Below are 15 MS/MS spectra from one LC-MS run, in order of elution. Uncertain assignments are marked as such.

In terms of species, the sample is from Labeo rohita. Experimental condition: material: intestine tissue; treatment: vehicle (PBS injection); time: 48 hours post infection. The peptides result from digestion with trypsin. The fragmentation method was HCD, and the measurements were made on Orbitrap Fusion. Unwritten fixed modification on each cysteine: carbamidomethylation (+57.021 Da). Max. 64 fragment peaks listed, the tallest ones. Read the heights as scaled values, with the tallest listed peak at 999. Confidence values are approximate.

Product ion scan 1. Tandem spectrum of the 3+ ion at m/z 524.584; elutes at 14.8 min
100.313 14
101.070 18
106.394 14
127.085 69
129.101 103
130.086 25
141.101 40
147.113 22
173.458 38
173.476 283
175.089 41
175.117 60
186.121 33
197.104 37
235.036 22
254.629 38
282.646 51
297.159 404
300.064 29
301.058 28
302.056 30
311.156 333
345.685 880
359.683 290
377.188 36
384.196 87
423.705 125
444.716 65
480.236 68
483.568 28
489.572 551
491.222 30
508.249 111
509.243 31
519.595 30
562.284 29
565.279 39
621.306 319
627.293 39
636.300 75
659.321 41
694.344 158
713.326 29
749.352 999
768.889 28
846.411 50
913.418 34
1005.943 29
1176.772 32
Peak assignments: nothing assigned
Hits: no peptide assigned
Observed mass: 1570.730 Da

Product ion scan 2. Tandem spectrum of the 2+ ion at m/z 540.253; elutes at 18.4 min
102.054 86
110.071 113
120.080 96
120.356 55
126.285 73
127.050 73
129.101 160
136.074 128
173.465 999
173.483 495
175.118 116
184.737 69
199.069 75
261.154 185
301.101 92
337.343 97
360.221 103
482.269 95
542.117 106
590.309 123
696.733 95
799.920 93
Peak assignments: nothing assigned
Hits: no confident match
Observed mass: 1078.491 Da

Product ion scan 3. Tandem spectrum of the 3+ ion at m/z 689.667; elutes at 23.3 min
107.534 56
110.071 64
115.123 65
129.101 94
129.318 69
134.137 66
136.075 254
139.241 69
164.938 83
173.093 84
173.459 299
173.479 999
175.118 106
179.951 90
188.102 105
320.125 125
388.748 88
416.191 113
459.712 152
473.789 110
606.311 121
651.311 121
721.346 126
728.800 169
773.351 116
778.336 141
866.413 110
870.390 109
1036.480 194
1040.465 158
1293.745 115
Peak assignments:
- y_1, 175.118
- y_5, 606.311
- y_6, 721.346
- y_9, 1036.480
- b_8^2, 416.191
- b_9^2, 459.712
- a_2, 188.102
- imm(H), 110.071
Hits:
* NTIHGHGNSISDLDSSKER [90%]
Monoisotopic mass: 2065.9777 Da
Cleavages seen: 6 of 18
Observed mass: 2065.979 Da

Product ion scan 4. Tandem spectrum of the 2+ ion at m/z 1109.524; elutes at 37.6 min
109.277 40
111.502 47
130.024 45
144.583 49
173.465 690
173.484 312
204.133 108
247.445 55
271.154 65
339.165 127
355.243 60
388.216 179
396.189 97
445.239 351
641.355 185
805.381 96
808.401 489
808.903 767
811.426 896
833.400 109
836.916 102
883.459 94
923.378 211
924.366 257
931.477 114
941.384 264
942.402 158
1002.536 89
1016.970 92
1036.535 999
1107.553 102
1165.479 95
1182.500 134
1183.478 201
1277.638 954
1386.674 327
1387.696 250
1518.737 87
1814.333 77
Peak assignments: nothing assigned
Hits: unassigned
Observed mass: 2217.033 Da

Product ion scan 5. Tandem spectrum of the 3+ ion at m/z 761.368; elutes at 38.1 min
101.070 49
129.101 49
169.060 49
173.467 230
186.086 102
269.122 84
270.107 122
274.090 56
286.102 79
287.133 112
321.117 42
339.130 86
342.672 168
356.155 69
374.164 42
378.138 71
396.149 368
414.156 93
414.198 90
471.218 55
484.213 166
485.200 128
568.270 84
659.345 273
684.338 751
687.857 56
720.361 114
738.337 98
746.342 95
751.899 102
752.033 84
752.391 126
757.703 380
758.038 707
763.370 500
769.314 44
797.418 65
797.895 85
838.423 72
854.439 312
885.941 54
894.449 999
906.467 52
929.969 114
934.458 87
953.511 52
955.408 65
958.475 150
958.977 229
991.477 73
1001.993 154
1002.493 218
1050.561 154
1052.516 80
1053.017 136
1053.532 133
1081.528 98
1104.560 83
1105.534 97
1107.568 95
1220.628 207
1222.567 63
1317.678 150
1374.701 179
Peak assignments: nothing assigned
Hits: unassigned
Observed mass: 2281.082 Da

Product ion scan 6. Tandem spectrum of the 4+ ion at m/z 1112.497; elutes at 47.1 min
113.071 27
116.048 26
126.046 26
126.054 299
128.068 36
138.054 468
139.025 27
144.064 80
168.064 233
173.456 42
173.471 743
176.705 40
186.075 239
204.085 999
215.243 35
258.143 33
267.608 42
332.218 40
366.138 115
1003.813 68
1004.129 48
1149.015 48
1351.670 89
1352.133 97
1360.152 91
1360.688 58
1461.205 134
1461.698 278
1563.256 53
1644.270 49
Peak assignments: nothing assigned
Hits: no confident match
Observed mass: 4445.959 Da

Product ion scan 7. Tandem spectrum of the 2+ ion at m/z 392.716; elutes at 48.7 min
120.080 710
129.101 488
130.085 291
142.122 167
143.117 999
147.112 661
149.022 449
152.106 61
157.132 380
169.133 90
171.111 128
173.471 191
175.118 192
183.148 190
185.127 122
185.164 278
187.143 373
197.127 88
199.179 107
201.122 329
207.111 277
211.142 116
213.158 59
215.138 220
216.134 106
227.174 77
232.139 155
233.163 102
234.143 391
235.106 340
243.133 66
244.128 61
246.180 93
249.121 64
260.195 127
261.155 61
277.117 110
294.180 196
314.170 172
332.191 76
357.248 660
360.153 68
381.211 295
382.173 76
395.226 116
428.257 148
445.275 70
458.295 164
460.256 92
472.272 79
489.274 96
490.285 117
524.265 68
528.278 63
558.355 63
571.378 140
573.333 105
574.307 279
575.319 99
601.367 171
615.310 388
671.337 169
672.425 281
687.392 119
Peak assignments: nothing assigned
Hits: unassigned
Observed mass: 783.417 Da

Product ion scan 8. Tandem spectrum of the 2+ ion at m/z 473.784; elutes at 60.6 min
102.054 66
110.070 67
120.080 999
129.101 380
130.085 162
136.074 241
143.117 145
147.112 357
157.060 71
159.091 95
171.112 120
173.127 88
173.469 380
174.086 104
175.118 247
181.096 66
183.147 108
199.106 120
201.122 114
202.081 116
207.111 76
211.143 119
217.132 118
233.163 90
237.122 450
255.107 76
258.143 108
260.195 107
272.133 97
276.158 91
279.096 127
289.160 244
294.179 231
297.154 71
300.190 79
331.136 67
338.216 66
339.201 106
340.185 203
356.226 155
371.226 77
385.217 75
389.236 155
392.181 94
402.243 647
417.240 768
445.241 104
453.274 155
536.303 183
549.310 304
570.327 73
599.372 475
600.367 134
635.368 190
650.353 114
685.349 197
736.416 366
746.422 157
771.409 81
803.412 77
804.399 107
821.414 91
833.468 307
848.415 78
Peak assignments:
- y_1, 147.112
- y_2, 276.158
- y_3, 389.236
- y_4, 536.303
- y_5, 635.368
- y_6, 736.416
- y_7, 833.468
- y_7^2, 417.240
- b_2, 211.143
- y_1-18, 129.101
- y_1-17, 130.085
- y_2-18, 258.143
- y_3-18, 371.226
- b_3-18, 294.179
- a_2, 183.147
- internal-PTVF, 445.241
- imm(E), 102.054
- imm(F), 120.080
Hits:
* IPTVFLEK [99%]
Monoisotopic mass: 945.5535 Da
Cleavages seen: 7 of 7
Observed mass: 945.553 Da

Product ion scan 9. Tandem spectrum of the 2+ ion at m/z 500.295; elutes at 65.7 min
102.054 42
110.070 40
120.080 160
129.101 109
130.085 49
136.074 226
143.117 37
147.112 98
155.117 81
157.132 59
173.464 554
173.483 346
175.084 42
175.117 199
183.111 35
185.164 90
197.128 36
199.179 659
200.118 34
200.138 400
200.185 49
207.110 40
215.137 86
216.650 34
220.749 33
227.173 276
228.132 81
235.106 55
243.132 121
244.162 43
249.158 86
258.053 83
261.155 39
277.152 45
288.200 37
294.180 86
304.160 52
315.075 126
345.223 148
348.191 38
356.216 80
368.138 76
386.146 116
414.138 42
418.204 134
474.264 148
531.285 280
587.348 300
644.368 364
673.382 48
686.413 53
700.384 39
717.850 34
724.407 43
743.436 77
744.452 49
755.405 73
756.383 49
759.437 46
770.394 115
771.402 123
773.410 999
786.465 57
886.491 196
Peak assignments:
- y_1, 175.117
- y_2, 304.160
- y_3, 418.204
- y_4, 531.285
- y_5, 644.368
- y_6, 773.410
- y_7, 886.491
- b_2, 227.173
- b_3, 356.216
- y_6-18, 755.405
- y_6-17, 756.383
- a_2, 199.179
- internal-LN-28, 200.138
- internal-LE-28, 215.137
- internal-LN, 228.132
- internal-LE, 243.132
- imm(E), 102.054
- a_2 M+1, 200.185
Hits:
* LLELLNER [99%]
Monoisotopic mass: 998.5760 Da
Cleavages seen: 7 of 7
Observed mass: 998.575 Da

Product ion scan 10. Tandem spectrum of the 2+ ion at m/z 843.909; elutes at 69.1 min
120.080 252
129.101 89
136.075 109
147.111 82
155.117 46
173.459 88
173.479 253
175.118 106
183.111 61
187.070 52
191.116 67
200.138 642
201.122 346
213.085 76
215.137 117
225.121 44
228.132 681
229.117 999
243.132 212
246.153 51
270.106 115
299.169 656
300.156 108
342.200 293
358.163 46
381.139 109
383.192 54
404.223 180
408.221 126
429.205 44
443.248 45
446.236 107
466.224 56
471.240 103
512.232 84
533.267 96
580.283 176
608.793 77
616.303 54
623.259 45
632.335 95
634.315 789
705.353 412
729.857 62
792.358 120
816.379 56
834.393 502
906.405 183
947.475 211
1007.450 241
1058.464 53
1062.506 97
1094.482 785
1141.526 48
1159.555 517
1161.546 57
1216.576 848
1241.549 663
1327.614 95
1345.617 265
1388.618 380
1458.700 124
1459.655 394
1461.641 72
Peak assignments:
- y_1, 147.111
- y_4, 408.221
- y_6, 634.315
- y_7, 705.353
- y_8, 834.393
- y_9, 947.475
- y_10, 1062.506
- y_11, 1159.555
- y_11^2, 580.283
- y_12, 1216.576
- y_12^2, 608.793
- y_13, 1345.617
- y_14, 1458.700
- y_14^2, 729.857
- b_2, 229.117
- b_3, 342.200
- b_4, 471.240
- y_1-18, 129.101
- y_6-18, 616.303
- y_8-18, 816.379
- y_13-18, 1327.614
- a_2, 201.122
- a_4, 443.248
- internal-EG, 187.070
- internal-PD, 213.085
- internal-EL-28, 215.137
- internal-EL-18, 225.121
- internal-EL, 243.132
- internal-GPD, 270.106
- internal-GPDI, 383.192
- imm(F), 120.080
Hits:
* VELEGPDIEAPEGGFK [90%]
Monoisotopic mass: 1685.8148 Da
Cleavages seen: 11 of 15
Observed mass: 1685.803 Da
Apparently also in the isolation window: NIAFFSTNCVEGTAR [z=2] - y_1 175.118, b_2 228.132, y_2 246.153, b_3 299.169, y_4 404.223, b_4 446.236, y_5 533.267, y_6 632.335, y_7 792.358, y_8 906.405, y_9 1007.450, y_10 1094.482, y_11 1241.549, y_12 1388.618, y_13 1459.655

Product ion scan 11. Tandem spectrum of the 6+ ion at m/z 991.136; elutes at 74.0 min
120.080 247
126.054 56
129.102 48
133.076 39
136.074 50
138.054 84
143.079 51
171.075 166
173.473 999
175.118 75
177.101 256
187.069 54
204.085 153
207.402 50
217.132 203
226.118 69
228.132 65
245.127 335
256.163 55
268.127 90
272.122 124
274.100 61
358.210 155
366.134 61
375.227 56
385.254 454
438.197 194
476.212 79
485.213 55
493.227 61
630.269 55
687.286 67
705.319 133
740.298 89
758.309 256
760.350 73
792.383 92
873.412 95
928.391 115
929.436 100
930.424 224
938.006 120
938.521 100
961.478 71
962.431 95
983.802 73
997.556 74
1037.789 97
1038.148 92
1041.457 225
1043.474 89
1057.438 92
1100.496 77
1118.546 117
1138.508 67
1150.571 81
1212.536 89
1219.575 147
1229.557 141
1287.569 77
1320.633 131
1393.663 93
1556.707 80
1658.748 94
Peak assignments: nothing assigned
Hits: not identified
Observed mass: 5940.772 Da

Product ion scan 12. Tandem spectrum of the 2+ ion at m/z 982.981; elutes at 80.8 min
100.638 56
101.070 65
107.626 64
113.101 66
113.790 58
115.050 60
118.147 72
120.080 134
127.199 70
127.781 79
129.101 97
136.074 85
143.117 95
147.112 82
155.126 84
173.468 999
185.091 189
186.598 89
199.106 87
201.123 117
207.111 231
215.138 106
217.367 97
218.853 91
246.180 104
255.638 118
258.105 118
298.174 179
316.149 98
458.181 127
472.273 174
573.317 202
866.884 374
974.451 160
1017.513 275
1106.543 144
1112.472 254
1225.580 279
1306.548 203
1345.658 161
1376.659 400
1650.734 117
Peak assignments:
- y_1, 147.112
- y_2, 246.180
- y_4, 472.273
- y_5, 573.317
- y_9, 1017.513
- y_12, 1376.659
- y_1-18, 129.101
- b_2-18, 185.091
- b_3-18, 298.174
- precursor-17^2, 974.451
- internal-LSD, 316.149
- imm(F), 120.080
Hits:
* TTLSDAPDFPAFETPEVK [90%]
Monoisotopic mass: 1963.9415 Da
Cleavages seen: 6 of 17
Observed mass: 1963.947 Da

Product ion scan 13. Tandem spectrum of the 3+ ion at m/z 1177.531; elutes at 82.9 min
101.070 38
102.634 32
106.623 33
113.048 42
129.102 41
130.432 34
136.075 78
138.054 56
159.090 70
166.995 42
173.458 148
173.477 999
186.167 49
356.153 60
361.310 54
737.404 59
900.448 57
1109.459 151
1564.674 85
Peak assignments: nothing assigned
Hits: no peptide assigned
Observed mass: 3529.571 Da

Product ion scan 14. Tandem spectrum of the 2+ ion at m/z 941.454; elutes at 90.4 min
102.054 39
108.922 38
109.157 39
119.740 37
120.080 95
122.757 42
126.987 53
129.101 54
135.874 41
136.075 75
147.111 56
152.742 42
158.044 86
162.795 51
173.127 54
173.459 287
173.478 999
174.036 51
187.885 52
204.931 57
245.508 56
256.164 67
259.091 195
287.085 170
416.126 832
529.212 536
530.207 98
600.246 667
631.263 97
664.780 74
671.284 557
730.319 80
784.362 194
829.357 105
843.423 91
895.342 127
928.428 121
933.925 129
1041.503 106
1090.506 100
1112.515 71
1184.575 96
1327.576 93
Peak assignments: nothing assigned
Hits: unassigned
Observed mass: 1880.893 Da

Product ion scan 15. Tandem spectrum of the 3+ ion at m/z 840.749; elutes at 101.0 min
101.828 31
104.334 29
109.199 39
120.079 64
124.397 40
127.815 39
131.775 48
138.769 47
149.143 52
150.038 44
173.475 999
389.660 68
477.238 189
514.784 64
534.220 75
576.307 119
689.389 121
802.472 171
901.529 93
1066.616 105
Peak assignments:
- y_5, 477.238
- y_6, 576.307
- y_7, 689.389
- y_8, 802.472
Hits:
* EALAAAEMSMDEIEQVILVGGSTR [60%]
* other [40%]
Observed mass: 2519.225 Da